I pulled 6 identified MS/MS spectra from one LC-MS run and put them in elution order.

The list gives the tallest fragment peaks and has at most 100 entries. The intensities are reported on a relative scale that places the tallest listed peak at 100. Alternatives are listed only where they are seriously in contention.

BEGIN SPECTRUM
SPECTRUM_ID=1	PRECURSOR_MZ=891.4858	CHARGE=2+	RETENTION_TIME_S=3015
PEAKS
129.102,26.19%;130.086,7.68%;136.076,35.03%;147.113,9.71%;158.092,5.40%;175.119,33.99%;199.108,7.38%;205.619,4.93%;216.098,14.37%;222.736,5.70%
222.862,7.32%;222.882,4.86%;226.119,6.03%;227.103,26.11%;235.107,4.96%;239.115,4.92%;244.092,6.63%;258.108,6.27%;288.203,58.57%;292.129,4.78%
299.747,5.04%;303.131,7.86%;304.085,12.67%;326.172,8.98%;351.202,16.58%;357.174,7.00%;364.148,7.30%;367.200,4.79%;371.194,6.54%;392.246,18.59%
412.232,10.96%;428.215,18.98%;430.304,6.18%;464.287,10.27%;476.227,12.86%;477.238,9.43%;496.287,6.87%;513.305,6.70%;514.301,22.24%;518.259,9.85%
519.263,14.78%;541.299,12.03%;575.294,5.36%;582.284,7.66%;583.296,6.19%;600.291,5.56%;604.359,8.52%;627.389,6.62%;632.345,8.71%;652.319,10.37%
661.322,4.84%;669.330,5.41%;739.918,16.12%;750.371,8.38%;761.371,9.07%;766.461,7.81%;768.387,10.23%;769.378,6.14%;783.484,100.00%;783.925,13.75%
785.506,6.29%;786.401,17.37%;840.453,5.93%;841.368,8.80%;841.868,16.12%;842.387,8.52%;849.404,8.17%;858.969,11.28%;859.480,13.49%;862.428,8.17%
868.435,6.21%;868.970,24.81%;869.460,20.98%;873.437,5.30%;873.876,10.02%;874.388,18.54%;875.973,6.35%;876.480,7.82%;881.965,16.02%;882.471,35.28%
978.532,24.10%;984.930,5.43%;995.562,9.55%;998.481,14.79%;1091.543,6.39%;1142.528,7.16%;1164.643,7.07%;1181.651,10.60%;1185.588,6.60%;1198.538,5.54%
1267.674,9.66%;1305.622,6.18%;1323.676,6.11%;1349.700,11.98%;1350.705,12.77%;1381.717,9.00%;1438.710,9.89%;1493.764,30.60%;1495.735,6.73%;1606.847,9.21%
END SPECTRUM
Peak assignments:
* 175.119 = y1 +R
* 288.203 = y2 +I
* 514.301 = y4 +PE
* 783.484 = y6 +IR
* 995.562 = y8 +PD
* 1181.651 = y10 +SV
* 739.918 = y13++ +PSI
* 840.453 = y15++ +NS
* 216.098 = b2 +TN
* 303.131 = b3 +S
* 600.291 = b6 +PSI
* 786.401 = b8 +SV
* 998.481 = b10 +PD
* 1267.674 = b12 +IR
* 1493.764 = b14 +PE
* 1606.847 = b15 +I
* 158.092 = y1-NH3
* 496.287 = y4-H2O
* 766.461 = y6-NH3
* 978.532 = y8-NH3
* 1164.643 = y10-NH3
* 582.284 = b6-H2O
* 669.330 = b7-H2O
* 768.387 = b8-H2O
* 769.378 = b8-NH3
* 881.965 = precursor-H2O++
* 882.471 = precursor-NH3++
* 199.108 = PE-CO internal
* 227.103 = PE internal
* 326.172 = PDI internal
Proposed sequence: TNSPSISVPDIRPEIR at M+1 (99%)

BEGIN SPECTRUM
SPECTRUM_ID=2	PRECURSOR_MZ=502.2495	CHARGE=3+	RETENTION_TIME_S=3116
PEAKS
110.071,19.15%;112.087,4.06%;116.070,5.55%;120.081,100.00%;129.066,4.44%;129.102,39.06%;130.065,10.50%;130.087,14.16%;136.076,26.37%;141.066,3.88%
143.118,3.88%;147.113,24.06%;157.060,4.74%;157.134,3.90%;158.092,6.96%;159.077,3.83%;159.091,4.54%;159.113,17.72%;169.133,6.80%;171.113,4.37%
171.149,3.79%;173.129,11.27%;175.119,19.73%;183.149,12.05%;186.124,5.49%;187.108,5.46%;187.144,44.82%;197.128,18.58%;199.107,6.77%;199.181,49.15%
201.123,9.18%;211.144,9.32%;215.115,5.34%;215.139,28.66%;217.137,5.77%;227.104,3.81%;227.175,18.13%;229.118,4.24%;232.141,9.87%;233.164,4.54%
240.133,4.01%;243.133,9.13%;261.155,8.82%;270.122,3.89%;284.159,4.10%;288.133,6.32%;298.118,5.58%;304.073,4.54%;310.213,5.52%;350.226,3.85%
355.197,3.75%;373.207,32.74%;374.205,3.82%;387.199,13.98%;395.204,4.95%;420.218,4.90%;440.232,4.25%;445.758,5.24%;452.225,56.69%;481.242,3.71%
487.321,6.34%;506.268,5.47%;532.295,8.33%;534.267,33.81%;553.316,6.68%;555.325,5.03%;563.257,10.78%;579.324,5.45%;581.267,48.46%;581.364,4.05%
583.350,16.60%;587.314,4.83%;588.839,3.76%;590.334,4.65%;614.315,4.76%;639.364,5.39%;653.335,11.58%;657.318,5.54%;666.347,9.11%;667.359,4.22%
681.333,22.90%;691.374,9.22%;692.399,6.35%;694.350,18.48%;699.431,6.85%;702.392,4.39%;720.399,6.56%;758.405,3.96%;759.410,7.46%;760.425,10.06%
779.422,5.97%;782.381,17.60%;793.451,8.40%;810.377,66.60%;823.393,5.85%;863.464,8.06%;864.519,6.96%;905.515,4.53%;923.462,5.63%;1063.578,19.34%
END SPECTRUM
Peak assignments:
* 175.119 = y1 +R
* 232.141 = y2 +G
* 395.204 = y3 +Y
* 452.225 = y4 +G
* 581.267 = y5 +E
* 694.350 = y6 +I
* 823.393 = y7 +E
* 387.199 = b3 +RTE
* 534.267 = b4 +F
* 681.333 = b5 +F
* 810.377 = b6 +E
* 923.462 = b7 +I
* 158.092 = y1-NH3
* 215.115 = y2-NH3
* 563.257 = y5-H2O
* 506.268 = a4
* 653.335 = a5
* 782.381 = a6
* 112.087 = R-NH3 immonium
* 120.081 = F immonium
* 136.076 = Y immonium
Proposed sequence: RTEFFEIEGYGR at M+1 (99%)

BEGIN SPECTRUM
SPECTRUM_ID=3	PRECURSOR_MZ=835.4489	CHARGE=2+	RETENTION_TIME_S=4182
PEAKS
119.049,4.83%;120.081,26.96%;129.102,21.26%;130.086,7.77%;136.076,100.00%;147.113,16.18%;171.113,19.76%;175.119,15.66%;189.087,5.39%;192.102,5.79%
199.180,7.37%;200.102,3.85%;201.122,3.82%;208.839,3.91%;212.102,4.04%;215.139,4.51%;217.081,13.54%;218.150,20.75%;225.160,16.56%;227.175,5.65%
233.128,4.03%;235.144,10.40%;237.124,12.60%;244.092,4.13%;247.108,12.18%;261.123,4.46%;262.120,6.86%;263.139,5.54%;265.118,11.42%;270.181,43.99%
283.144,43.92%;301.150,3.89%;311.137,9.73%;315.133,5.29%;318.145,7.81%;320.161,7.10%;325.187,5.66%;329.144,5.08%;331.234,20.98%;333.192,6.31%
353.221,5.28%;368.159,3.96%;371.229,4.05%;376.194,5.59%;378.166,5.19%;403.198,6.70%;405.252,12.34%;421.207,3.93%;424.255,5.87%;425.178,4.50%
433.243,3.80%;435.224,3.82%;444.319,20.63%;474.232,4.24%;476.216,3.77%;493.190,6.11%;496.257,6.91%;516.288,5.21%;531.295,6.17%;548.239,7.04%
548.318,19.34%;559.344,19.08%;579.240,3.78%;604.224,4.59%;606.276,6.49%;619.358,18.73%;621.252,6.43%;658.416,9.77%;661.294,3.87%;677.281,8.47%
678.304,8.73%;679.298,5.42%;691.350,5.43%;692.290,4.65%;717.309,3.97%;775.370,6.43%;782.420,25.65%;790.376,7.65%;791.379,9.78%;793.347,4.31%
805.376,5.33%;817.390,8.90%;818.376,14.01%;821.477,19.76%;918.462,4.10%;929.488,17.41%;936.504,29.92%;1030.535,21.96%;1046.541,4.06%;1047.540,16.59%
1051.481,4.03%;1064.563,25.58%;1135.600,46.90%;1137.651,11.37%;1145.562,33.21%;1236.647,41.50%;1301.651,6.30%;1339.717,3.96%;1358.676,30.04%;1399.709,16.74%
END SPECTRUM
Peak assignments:
* 147.113 = y1 +K
* 218.150 = y2 +A
* 331.234 = y3 +L
* 444.319 = y4 +I
* 559.344 = y5 +D
* 658.416 = y6 +V
* 821.477 = y7 +Y
* 936.504 = y8 +D
* 1064.563 = y9 +Q
* 1135.600 = y10 +A
* 1236.647 = y11 +T
* 1399.709 = y12 +Y
* 171.113 = b2 +LG
* 270.181 = b3 +V
* 433.243 = b4 +Y
* 129.102 = y1-H2O
* 130.086 = y1-NH3
* 201.122 = y2-NH3
* 1047.540 = y9-NH3
* 691.350 = y12-H2O++
* 405.252 = a4
* 199.180 = IL-CO internal
* 200.102 = AQ internal
* 227.175 = IL internal
* 235.144 = VY-CO internal
* 237.124 = YT-CO internal
* 244.092 = QD internal
* 247.108 = YT-H2O internal
* 263.139 = VY internal
* 265.118 = YT internal
* 301.150 = TAQ internal
* 315.133 = AQD internal
* 320.161 = GVY internal
* 378.166 = DYV internal
* 421.207 = GVYT internal
* 435.224 = VYTA internal
* 493.190 = DYVD internal
* 136.076 = Y immonium
Proposed sequence: LGVYTAQDYVDILAK at M+1 (99%)

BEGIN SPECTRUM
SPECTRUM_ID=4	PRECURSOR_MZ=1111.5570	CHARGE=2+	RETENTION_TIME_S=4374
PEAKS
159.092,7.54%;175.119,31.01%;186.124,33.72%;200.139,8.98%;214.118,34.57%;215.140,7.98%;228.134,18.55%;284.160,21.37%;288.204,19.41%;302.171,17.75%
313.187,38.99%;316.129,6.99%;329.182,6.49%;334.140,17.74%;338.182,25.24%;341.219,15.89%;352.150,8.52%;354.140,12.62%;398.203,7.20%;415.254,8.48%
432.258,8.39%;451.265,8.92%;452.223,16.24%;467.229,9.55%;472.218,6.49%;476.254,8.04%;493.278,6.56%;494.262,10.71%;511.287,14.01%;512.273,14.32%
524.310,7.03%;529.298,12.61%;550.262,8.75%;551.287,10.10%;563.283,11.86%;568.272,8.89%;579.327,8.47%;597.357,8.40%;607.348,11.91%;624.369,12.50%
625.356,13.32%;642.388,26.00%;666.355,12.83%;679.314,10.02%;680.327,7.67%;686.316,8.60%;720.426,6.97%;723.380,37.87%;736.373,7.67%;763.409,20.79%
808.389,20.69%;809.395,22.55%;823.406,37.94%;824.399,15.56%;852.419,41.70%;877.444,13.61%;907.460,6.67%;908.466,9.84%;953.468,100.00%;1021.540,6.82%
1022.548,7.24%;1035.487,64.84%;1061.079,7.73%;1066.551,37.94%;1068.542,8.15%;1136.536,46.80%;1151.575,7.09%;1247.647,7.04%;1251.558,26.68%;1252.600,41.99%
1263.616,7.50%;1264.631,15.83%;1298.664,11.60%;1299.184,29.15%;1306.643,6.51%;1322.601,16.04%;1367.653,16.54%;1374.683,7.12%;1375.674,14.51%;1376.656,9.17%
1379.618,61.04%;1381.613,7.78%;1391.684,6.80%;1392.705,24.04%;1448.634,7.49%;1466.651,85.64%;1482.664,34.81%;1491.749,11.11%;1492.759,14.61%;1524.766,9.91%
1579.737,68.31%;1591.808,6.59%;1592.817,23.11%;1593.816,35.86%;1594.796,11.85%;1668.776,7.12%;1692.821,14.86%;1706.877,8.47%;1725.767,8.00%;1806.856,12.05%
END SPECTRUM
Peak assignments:
* 175.119 = y1 +R
* 338.182 = y2 +Y
* 452.223 = y3 +N
* 551.287 = y4 +V
* 736.373 = y6 +GQ
* 823.406 = y7 +S
* 1035.487 = y9 +PD
* 1136.536 = y10 +T
* 1251.558 = y11 +D
* 1322.601 = y12 +A
* 1379.618 = y13 +G
* 1466.651 = y14 +S
* 1579.737 = y15 +L
* 1692.821 = y16 +I
* 1806.856 = y17 +N
* 302.171 = b3 +TSI
* 415.254 = b4 +L
* 529.298 = b5 +N
* 642.388 = b6 +I
* 1448.634 = y14-H2O
* 284.160 = b3-H2O
* 511.287 = b5-H2O
* 512.273 = b5-NH3
* 624.369 = b6-H2O
* 625.356 = b6-NH3
* 1524.766 = b16-H2O
* 329.182 = LSGA internal
* 341.219 = ILN internal
Proposed sequence: TSILNILSGADTPDSGQVNYR at M+1 (99%)

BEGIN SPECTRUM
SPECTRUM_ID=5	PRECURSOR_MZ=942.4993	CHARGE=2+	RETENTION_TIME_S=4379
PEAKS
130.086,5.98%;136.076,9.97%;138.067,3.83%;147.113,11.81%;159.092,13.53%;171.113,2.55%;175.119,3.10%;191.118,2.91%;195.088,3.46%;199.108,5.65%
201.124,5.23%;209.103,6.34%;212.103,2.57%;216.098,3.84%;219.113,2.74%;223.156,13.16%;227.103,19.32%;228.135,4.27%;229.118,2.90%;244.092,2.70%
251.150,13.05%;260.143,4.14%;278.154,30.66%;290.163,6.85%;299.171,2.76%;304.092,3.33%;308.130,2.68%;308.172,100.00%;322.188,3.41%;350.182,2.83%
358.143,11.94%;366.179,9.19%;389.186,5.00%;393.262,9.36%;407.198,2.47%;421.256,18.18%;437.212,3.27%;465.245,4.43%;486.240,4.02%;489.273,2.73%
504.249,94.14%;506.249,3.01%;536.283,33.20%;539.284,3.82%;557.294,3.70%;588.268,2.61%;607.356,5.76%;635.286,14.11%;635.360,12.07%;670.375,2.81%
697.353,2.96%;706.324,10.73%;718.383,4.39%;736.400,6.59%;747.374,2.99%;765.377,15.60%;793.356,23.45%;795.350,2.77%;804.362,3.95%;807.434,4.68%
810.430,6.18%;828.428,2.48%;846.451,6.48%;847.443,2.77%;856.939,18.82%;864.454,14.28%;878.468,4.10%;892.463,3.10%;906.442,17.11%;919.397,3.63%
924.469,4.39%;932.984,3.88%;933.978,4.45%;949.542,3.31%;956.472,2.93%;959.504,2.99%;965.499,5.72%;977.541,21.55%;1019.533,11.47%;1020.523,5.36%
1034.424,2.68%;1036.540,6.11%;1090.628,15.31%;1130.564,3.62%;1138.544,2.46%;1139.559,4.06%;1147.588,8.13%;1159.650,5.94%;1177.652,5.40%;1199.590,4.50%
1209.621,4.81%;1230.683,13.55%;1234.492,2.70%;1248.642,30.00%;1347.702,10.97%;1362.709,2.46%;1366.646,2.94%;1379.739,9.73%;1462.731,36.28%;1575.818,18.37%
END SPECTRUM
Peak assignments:
* 147.113 = y1 +K
* 278.154 = y2 +M
* 407.198 = y3 +E
* 504.249 = y4 +P
* 635.286 = y5 +M
* 706.324 = y6 +A
* 793.356 = y7 +S
* 906.442 = y8 +L
* 1019.533 = y9 +L
* 1147.588 = y10 +Q
* 1248.642 = y11 +T
* 1347.702 = y12 +V
* 1462.731 = y13 +D
* 1575.818 = y14 +I
* 856.939 = y15++ +H
* 892.463 = y16++ +A
* 171.113 = b2 +VA
* 308.172 = b3 +H
* 421.256 = b4 +I
* 536.283 = b5 +D
* 635.360 = b6 +V
* 736.400 = b7 +T
* 864.454 = b8 +Q
* 977.541 = b9 +L
* 489.273 = b9++
* 1090.628 = b10 +L
* 1177.652 = b11 +S
* 1379.739 = b13 +AM
* 130.086 = y1-NH3
* 260.143 = y2-H2O
* 389.186 = y3-H2O
* 486.240 = y4-H2O
* 1130.564 = y10-NH3
* 290.163 = b3-H2O
* 718.383 = b7-H2O
* 846.451 = b8-H2O
* 1159.650 = b11-H2O
* 1230.683 = b12-H2O
* 1362.709 = b13-NH3
* 393.262 = a4
* 607.356 = a6
* 949.542 = a9
* 932.984 = precursor-H2O++
* 199.108 = PE-CO internal
* 201.124 = VT internal
* 209.103 = AH internal
* 223.156 = HI-CO internal
* 227.103 = PE internal
* 229.118 = ID internal
* 251.150 = HI internal
* 322.188 = AHI internal
* 358.143 = MPE internal
* 366.179 = HID internal
* 437.212 = AHID internal
* 465.245 = HIDV internal
Proposed sequence: VAHIDVTQLLSAMPEMK at M+1 (99%)

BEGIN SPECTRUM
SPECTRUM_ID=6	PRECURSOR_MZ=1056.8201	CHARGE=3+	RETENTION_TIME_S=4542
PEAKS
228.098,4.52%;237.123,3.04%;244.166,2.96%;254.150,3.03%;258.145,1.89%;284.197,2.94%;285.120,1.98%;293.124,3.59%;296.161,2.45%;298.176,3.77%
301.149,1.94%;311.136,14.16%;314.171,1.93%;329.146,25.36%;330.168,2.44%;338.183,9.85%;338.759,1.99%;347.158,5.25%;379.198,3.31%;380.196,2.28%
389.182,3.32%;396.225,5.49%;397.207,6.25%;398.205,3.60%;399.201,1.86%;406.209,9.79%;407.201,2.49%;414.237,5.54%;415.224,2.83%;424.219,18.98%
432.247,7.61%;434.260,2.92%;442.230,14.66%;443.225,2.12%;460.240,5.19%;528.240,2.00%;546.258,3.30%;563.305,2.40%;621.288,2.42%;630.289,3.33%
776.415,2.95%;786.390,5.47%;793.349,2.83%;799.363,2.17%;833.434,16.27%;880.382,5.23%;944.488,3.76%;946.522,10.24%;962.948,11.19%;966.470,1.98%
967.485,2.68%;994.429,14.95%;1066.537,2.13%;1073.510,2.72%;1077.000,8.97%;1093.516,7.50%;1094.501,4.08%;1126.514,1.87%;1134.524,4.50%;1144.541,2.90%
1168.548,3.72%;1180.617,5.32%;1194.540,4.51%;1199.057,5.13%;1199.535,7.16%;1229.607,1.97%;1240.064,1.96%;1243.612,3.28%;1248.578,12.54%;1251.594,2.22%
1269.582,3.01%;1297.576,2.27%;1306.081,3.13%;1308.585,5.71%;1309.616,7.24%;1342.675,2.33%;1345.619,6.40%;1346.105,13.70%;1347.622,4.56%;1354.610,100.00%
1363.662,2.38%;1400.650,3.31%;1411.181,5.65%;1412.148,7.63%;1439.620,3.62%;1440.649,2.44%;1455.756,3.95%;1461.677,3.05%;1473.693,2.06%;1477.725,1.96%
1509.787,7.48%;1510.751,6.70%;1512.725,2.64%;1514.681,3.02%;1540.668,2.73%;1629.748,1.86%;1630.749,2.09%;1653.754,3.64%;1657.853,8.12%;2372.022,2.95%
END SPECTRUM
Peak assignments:
* 338.183 = y2 +YR
* 630.289 = y4 +YE
* 793.349 = y5 +Y
* 880.382 = y6 +S
* 994.429 = y7 +N
* 1194.540 = y9 +TV
* 1308.585 = y10 +N
* 1439.620 = y11 +M
* 1540.668 = y12 +T
* 1653.754 = y13 +L
* 962.948 = y15++ +RD
* 1077.000 = y17++ +ID
* 1134.524 = y18++ +D
* 1248.578 = y20++ +VE
* 1306.081 = y21++ +D
* 1354.610 = y22++ +P
* 1461.677 = y24++ +TL
* 347.158 = b4
* 460.240 = b5 +L
* 1514.681 = b14
* 1144.541 = b21++
* 1269.582 = b23++ +SY
* 1240.064 = y20-NH3++
* 1297.576 = y21-NH3++
* 1345.619 = y22-H2O++
* 1346.105 = y22-NH3++
* 228.098 = b3-H2O
* 329.146 = b4-H2O
* 442.230 = b5-H2O
* 432.247 = a5
* 301.149 = VNS internal
* 330.168 = DLT internal
Proposed sequence: GSTTLPDVEDIDRDLTMNTVNSYYEYR at M+1 (99%)

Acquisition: organism=Maribacter sp. MAR_2009_72. Sample conditions: strain: MAR_2009_72 (DSM 29384); material: cells; medium: HaHa_100V with 0.3 g/L casamino acids; treatment: galactose; dose: 2 g/L; time: harvest at OD600 0.25. Cleavage enzyme: trypsin. Instrument = Q Exactive HF; fragmentation = HCD.